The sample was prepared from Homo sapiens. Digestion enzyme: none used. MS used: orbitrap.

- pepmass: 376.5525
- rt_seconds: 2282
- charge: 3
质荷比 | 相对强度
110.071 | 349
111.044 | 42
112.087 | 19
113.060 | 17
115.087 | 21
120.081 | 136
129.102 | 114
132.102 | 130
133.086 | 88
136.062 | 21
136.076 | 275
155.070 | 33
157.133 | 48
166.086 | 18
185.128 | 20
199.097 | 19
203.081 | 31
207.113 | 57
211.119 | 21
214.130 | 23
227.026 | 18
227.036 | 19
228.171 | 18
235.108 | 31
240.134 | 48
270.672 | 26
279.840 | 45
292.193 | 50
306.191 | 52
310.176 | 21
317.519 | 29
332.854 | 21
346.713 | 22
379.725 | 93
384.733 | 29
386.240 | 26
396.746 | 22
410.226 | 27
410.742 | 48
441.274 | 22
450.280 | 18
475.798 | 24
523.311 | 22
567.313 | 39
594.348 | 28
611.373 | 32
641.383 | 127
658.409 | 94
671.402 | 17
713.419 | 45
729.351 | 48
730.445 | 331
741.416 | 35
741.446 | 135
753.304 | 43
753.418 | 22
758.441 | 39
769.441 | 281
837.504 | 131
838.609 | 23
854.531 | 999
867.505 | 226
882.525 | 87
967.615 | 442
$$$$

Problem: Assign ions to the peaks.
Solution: 132.10 -> y1, 214.13 -> b3++, 270.67 -> b4++, 611.37 -> b5, 306.19 -> b5++, 758.44 -> b6, 379.73 -> b6++, 410.23 -> b3-NH3, 523.31 -> b4-NH3, 594.35 -> b5-NH3, 741.42 -> b6-NH3, 730.45 -> a6, 110.07 -> imm(H), 112.09 -> imm(R-NH3), 120.08 -> imm(F)

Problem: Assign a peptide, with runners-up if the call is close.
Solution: RRNLAFHTL (confident, 99%)

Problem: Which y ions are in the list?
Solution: y1.

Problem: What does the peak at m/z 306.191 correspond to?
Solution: The annotation at m/z 306.191 is b5++, which stands for the first 5 residues (RRNLA), charge 2+.

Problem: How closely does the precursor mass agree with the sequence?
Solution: The mass error is -0.3 ppm, as the calculated m/z is 376.5526.